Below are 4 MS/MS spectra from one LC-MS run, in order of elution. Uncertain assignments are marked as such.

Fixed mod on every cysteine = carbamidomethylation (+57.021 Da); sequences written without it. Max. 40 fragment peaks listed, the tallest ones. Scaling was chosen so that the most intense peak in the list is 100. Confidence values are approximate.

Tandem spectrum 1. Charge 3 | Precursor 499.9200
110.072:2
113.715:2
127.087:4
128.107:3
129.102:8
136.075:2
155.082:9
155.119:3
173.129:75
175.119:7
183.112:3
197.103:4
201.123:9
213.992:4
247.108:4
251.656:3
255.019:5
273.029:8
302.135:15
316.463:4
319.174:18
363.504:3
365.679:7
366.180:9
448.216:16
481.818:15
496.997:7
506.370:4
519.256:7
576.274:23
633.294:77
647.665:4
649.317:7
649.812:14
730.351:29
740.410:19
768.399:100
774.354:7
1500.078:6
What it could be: {"TVGRPEGAPGGAEGSR": "99%"}
Precursor mass error: +3.3 ppm
Matched intensity: 75%
Peak labels: 768.399 b8+, 633.294 y7+, 173.129 a2+, 730.351 y8+, 576.274 y6+, 740.410 a8+, 319.174 y3+, 448.216 y4+, 201.123 b2+, 155.082 internal PG, 519.256 y5+, 365.679 y8++, 175.119 y1+, 649.317 y14++, 127.087 internal PG-CO, 183.112 b2-H2O+

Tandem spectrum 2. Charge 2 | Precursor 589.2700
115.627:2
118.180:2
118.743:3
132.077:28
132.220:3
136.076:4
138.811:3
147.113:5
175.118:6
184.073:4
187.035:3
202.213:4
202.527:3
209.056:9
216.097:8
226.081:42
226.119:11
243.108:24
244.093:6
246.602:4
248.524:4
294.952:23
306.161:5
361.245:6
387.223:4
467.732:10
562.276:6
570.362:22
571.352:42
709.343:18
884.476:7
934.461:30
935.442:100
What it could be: {"NQPQ(deam)FQQMR": "60%", "NQ(deam)PQFQQMR": "10%", "N(deam)QPQFQQMR": "10%", "NQPQFQQMR selected as M+1": "5%"}
Peak labels, assuming the first: 935.442 y7+, 226.081 b2-NH3+, 243.108 b2+, 709.343 y5+, 226.119 internal QP, 175.118 y1+, 562.276 y4+, 306.161 y2+

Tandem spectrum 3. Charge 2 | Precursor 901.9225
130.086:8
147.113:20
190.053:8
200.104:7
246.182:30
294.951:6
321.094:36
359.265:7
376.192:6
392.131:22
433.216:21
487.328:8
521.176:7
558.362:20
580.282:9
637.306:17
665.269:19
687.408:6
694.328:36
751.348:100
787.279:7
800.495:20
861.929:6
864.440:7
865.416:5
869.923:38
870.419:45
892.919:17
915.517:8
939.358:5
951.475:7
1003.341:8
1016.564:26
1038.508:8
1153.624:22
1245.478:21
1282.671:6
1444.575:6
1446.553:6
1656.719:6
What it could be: {"(ac)-M(ox)MAEEHTDLEAQIVK": "50%", "(ac)-MM(ox)AEEHTDLEAQIVK": "35%"}
Peak labels, assuming the first: 870.419 precursor-CH4SO++ M+1, 869.923 precursor-CH4SO++, 321.094 b2+, 246.182 y2+, 1016.564 y9+, 392.131 b3+, 1153.624 y10+, 1245.478 b10+, 147.113 y1+, 558.362 y5+, 800.495 y7+, 892.919 precursor-H2O++, 130.086 y1-NH3+, 915.517 y8+, 190.053 b1+, 487.328 y4+, 787.279 b6+, 521.176 b4+, 200.104 internal AQ, 359.265 y3+, 687.408 y6+, 1656.719 b14+, 1282.671 y11+, 1444.575 b12+, 939.358 b8-CH4SO+

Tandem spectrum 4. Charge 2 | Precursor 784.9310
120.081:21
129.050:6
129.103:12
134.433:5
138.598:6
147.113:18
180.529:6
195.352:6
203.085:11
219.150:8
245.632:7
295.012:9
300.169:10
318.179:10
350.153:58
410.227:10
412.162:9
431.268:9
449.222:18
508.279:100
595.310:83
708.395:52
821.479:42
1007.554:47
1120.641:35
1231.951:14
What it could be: {"MAFVLWLLSPYTK": "99%"}
Precursor mass error: +0.1 ppm
Matched intensity: 86%
Peak labels: 508.279 y4+, 595.310 y5+, 350.153 b3+, 708.395 y6+, 1007.554 y8+, 821.479 y7+, 1120.641 y9+, 120.081 imm F, 147.113 y1+, 449.222 b4+, 129.103 y1-H2O+, 203.085 b2+, 300.169 internal LW, 318.179 internal AFV, 431.268 internal AFVL

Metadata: Source organism: Homo sapiens. Digestion enzyme: trypsin. Fragmentation by HCD.